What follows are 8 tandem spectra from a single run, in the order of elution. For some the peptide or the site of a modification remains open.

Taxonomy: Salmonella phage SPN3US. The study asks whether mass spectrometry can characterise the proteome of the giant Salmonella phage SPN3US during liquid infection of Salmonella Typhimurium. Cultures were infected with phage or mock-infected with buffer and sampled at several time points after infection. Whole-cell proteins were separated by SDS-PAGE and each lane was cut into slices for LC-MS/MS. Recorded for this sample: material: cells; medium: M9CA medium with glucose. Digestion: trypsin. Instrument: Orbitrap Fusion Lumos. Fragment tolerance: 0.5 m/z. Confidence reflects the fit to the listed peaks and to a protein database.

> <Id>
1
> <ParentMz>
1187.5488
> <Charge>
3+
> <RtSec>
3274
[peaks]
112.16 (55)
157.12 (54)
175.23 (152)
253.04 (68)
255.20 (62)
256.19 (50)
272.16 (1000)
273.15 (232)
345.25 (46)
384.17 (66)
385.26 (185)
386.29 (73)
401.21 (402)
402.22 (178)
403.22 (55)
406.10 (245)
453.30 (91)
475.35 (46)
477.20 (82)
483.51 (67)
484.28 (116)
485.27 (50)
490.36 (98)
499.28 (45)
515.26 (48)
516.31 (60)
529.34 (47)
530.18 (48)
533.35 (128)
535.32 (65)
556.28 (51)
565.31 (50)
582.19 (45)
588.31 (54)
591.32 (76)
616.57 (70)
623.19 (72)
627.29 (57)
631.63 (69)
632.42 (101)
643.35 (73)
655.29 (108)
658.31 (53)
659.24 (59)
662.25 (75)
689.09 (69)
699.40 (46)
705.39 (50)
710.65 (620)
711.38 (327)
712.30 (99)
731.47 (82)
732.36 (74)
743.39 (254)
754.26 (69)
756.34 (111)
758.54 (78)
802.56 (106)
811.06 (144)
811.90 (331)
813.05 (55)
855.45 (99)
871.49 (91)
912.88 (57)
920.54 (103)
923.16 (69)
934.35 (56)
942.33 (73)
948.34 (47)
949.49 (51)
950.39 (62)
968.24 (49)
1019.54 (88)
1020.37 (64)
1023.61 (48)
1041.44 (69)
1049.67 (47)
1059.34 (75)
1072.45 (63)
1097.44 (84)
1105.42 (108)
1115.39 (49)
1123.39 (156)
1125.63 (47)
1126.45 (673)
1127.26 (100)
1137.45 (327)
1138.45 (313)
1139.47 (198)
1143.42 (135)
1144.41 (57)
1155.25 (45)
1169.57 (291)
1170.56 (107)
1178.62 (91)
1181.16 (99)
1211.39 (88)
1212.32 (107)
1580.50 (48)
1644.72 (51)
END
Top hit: not identified

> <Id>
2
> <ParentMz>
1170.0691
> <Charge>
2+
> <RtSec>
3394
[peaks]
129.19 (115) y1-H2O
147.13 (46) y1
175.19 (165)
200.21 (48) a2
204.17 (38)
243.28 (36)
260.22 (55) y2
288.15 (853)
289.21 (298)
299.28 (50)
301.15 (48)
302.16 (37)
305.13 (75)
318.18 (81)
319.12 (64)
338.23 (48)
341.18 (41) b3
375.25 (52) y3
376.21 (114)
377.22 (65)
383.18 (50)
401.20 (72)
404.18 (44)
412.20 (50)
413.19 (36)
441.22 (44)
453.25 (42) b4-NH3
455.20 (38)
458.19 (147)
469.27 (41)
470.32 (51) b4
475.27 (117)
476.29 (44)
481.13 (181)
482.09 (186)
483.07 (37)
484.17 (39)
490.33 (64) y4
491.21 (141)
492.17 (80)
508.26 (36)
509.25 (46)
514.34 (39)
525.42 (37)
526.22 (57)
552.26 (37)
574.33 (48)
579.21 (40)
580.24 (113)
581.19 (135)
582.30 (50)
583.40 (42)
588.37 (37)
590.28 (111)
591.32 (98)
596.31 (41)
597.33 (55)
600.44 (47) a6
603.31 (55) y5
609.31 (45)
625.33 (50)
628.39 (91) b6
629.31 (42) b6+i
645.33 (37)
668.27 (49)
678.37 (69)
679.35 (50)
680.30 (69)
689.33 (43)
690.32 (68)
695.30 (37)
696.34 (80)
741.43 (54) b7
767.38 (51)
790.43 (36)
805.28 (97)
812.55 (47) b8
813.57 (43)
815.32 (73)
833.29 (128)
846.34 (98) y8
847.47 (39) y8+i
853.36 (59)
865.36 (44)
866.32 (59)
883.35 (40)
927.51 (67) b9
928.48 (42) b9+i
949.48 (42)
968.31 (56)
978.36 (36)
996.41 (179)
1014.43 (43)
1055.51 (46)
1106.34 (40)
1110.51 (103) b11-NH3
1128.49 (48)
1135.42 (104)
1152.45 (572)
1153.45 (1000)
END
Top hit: KVLESAIAN(+0.98)AEHNDGADIDDLK
Confidence: speculative

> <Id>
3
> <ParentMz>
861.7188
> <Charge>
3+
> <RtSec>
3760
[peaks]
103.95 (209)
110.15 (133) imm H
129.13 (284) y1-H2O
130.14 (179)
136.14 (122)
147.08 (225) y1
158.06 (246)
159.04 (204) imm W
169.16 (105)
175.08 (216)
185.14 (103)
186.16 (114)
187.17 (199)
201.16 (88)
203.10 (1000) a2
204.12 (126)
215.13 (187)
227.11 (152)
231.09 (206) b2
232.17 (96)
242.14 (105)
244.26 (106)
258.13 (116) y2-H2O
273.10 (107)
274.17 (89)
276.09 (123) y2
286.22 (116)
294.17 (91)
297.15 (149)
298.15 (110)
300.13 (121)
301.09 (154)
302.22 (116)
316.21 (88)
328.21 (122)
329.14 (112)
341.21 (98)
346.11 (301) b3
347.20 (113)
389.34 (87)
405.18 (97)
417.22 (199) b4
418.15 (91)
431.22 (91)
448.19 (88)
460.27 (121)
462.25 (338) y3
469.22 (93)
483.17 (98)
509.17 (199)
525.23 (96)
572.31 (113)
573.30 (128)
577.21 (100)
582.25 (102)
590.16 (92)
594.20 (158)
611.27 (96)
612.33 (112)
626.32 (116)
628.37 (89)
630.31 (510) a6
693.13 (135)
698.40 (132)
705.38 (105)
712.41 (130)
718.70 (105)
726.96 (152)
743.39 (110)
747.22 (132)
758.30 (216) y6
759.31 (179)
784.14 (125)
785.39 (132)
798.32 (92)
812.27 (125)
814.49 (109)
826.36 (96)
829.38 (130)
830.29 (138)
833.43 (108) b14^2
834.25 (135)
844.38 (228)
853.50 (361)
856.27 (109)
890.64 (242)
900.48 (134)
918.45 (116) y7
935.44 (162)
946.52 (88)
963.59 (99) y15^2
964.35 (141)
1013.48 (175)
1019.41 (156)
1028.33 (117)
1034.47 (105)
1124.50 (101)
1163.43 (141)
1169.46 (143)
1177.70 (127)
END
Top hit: MVDALQFH(+57.02)EEHGDVC(+57.02)PAQWEK
Confidence: speculative
Other contenders: MVDALQFHEEH(+57.02)GDVC(+57.02)PAQWEK (speculative)

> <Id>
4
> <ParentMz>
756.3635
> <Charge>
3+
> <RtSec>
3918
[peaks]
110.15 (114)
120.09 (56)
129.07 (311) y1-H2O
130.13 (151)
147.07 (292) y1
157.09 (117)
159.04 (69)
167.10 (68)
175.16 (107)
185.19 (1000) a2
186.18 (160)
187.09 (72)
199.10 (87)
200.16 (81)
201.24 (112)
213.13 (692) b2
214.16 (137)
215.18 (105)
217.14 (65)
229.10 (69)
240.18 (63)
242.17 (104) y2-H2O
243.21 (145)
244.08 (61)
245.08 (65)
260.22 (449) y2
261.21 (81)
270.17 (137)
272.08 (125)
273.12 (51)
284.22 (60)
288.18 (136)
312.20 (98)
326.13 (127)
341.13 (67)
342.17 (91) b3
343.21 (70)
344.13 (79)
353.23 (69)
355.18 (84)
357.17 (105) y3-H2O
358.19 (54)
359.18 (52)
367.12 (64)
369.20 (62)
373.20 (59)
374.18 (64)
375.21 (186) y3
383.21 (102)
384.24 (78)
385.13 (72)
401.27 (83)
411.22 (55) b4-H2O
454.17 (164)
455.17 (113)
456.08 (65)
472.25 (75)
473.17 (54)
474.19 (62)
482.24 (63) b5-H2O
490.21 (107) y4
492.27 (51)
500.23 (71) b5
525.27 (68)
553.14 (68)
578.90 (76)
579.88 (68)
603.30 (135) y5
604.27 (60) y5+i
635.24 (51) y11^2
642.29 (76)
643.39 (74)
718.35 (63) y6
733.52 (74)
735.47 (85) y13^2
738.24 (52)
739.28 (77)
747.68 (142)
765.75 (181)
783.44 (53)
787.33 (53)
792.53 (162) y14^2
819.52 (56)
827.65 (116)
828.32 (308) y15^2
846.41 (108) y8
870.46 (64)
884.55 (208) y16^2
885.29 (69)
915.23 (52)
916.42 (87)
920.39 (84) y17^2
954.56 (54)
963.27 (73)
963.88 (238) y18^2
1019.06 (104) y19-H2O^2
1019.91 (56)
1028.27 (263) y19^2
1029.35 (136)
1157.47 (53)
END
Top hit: VLESAIANAEH(+57.02)NDGADIDDLK
Confidence: fair
Other contenders: VLESAIANAEHND(+57.02)GADIDDLK (speculative)

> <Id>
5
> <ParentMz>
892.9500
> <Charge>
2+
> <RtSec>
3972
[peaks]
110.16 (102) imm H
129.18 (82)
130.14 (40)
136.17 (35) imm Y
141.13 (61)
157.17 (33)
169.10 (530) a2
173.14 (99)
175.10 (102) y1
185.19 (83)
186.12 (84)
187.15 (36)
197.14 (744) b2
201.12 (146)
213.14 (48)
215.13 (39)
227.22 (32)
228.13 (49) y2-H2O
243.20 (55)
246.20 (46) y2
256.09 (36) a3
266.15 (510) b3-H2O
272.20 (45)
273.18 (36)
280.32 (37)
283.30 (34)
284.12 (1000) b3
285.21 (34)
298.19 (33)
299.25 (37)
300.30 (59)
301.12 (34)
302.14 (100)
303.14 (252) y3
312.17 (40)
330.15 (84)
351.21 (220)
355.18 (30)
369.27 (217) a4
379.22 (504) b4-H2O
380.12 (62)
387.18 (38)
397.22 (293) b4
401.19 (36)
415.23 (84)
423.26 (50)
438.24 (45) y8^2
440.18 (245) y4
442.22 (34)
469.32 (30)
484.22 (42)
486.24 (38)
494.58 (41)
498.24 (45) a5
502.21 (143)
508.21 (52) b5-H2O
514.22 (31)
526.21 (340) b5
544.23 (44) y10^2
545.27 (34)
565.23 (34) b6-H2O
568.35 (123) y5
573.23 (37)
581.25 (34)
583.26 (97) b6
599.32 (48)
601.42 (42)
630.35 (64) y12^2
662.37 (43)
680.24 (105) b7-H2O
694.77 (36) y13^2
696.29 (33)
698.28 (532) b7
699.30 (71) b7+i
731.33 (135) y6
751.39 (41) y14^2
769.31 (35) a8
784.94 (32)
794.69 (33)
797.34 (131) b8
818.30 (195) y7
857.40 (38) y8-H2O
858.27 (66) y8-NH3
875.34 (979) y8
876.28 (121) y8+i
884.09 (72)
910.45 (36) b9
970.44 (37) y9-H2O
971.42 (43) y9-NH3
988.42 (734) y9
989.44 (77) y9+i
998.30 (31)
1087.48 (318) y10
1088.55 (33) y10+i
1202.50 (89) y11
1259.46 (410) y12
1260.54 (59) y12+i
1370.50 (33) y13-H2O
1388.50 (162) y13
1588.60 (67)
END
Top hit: (+26.02)-VASLEGDVLGSYQHGAR
Confidence: good
PTMs: an acetaldehyde adduct on the N-terminus

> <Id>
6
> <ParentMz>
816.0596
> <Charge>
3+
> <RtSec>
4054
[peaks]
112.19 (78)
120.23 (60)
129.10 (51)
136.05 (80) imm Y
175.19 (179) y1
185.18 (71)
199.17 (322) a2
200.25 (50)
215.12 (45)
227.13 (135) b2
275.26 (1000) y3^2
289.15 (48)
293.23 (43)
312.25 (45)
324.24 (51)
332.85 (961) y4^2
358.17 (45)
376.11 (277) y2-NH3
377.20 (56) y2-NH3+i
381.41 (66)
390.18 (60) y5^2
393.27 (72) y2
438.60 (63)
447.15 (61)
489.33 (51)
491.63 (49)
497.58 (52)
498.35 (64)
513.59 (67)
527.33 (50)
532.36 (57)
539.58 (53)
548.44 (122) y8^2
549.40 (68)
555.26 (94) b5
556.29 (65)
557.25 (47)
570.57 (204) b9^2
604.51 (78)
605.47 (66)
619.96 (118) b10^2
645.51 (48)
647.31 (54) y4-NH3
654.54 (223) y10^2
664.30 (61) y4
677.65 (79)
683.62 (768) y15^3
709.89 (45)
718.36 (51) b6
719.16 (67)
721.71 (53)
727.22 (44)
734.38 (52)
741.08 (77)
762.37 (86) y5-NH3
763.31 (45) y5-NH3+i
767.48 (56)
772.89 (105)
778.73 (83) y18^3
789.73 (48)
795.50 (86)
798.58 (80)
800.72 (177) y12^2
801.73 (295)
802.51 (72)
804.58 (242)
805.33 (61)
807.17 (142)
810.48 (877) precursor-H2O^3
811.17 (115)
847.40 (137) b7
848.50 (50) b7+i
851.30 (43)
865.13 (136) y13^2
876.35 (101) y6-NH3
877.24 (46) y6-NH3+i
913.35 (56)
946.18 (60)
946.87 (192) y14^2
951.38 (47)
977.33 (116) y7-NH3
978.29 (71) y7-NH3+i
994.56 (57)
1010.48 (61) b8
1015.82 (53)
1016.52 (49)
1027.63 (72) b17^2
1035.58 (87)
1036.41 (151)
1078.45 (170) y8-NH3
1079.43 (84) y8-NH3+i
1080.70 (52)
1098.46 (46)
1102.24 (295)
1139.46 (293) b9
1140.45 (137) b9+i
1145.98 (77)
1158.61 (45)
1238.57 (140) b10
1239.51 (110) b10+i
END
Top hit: LLGDRYEYEVITTNDDRW(+31.99)R
Confidence: good
PTMs: dioxidation on W18
Source protein: Putative major capsid protein (SPN3US_0075, G5DEG8)

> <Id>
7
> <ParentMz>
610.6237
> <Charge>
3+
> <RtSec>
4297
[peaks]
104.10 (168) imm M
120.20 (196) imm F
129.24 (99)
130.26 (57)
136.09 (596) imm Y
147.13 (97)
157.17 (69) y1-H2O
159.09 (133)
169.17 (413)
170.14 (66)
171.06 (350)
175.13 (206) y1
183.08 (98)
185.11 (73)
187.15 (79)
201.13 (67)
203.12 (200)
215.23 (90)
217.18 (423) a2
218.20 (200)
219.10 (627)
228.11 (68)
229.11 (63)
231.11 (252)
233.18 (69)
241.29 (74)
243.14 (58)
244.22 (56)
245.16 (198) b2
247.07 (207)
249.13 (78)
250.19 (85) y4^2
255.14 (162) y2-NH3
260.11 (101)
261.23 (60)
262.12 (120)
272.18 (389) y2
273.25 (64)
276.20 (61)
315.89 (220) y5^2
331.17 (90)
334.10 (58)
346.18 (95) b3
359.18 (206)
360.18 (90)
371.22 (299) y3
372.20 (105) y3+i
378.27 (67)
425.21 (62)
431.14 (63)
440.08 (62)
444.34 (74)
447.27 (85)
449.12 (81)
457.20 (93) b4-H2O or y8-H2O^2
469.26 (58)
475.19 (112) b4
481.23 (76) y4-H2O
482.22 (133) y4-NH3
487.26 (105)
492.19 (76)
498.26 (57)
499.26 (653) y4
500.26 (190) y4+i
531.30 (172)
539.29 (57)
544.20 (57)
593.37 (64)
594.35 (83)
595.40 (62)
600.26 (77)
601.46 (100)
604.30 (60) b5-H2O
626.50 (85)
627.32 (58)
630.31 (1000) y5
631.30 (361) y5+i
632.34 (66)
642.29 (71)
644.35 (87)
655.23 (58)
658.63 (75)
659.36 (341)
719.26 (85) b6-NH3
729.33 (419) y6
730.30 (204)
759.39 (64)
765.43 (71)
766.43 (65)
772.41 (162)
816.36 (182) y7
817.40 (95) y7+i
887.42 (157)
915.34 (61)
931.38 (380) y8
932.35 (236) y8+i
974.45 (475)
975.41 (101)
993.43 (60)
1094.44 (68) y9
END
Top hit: LMTEFNYN(+0.98)SVMQVPR
Confidence: good
PTMs: deamidation on N8

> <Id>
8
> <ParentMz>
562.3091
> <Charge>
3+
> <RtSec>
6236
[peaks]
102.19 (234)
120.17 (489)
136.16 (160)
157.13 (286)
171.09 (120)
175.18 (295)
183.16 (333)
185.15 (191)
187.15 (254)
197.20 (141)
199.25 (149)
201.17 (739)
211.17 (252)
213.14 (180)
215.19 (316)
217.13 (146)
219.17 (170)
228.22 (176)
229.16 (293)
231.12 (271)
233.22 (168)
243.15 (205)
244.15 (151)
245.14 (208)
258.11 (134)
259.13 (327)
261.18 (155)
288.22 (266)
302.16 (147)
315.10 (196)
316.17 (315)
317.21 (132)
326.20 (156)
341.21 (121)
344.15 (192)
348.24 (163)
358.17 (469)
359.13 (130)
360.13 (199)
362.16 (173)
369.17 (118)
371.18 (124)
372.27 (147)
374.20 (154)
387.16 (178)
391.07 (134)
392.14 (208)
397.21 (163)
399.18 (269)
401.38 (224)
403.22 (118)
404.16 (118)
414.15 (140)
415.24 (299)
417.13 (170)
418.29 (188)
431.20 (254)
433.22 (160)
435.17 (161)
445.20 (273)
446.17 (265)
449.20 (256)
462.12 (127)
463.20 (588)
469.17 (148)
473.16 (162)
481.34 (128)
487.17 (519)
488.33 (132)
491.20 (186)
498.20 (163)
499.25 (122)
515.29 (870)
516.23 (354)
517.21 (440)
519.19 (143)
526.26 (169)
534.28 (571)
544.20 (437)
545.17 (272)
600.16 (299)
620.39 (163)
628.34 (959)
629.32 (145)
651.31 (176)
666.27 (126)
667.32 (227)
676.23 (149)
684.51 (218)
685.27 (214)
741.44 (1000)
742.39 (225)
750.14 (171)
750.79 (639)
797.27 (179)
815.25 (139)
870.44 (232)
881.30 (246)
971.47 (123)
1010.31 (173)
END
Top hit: no confident match